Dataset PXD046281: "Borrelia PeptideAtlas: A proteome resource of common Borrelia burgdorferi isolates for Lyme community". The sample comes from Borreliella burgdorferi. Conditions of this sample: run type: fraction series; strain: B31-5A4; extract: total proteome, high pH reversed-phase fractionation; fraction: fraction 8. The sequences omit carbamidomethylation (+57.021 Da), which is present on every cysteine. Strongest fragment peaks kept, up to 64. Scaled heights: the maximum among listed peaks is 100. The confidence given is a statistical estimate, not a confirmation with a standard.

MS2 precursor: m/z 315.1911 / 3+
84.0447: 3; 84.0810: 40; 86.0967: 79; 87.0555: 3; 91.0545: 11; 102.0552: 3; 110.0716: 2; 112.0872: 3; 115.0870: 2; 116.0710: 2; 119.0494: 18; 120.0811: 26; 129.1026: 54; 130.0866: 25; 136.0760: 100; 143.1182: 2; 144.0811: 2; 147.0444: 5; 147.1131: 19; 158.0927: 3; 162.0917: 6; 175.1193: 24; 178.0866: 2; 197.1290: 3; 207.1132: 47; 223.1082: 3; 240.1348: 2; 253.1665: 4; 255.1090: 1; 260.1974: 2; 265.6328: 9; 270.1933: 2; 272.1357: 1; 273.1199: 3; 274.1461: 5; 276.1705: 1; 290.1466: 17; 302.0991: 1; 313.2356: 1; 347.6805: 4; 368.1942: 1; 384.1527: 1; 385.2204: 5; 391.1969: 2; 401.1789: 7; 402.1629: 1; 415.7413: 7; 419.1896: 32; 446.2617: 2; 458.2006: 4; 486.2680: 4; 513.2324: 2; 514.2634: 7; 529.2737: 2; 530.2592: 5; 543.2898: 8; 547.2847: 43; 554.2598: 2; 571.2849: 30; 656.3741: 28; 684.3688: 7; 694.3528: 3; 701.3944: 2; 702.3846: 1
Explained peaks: y1 +R 175.1193 | y2 +D 290.1466 | y3 +E 419.1896 | y4 +K 547.2847 | y4++ 274.1461 | y1-NH3 158.0927 | y2-H2O 272.1357 | y2-NH3 273.1199 | y3-H2O 401.1789 | y3-NH3 402.1629 | y4-H2O 529.2737 | y4-NH3 530.2592 | y4-NH3++ 265.6328 | immonium E-H2O 84.0447 | immonium K-NH3 84.0810 | immonium L/I 86.0967 | immonium E 102.0552 | immonium R-NH3 112.0872
Best match: (ac)-IKIKEDR
Confidence in the match: 0.99
Modifications: acetylation on the N-terminus
Formula: C41H74N12O13
Bond coverage: 4 of 6
Precursor neutral mass: 942.551 Da